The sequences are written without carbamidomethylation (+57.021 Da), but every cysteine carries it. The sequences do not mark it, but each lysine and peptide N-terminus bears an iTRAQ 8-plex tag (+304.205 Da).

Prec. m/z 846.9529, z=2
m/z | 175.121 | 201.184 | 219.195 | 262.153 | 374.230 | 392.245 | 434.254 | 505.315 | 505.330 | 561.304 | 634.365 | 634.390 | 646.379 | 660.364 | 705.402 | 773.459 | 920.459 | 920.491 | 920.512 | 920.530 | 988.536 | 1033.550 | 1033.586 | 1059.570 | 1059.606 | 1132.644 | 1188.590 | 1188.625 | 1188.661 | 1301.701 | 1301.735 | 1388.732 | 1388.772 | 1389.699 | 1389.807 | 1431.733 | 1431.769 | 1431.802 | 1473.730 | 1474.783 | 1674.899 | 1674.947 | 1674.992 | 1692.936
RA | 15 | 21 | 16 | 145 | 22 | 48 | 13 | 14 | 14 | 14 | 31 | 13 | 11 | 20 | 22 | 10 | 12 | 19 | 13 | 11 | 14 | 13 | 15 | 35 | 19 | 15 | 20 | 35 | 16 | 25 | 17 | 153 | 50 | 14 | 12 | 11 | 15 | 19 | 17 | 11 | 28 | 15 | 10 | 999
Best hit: SIEASQIVALDSR
Probability correct: 0.99
Modifications: only the fixed ones
Calculated monoisotopic mass: 1691.9361 Da
Mass error: -26.5 ppm
Share of listed intensity explained: 72%
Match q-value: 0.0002
Observed mass: 1691.891 Da
Stretches of unproven order: S5-Q6, A9-D11
Fragment assignments: 175.121 y_1+; 262.153 y_2+; 392.245 b_1+; 505.330 b_2+; 561.304 y_5+; 634.365 b_3+; 660.364 y_6+; 705.402 b_4+; 773.459 y_7+; 920.491 b_6+; 988.536 y_9+; 1033.586 b_7+; 1059.570 y_10+; 1132.644 b_8+; 1188.625 y_11+; 1301.701 y_12+; 1431.802 b_11+; 1692.936 precursor+

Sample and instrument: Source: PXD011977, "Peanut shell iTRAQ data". Sample: Arachis hypogaea. Recorded for this sample: run type: fraction series; material: shell; extract: high-pH reversed-phase peptide fraction; itraq channels: mixed treatment conditions. The enzyme used for digestion was trypsin. What were the spectra measured on? TripleTOF 5600.